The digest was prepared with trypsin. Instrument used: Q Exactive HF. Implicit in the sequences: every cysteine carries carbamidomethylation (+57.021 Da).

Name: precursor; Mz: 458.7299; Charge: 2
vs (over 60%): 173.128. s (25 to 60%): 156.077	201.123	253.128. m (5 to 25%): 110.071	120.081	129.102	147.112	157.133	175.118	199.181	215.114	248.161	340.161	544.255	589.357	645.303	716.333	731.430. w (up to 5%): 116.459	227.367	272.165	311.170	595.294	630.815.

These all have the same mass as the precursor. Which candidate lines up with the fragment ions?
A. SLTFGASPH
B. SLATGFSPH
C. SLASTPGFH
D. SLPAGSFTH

Final answer: B, SLATGFSPH.

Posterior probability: 0.99
Fragment annotation:
110.071	Imm-H
120.081	Imm-F
156.077	y1
173.128	a2
201.123	b2
253.128	y2
272.165	b3
340.161	y3
544.255	y5
645.303	y6
716.333	y7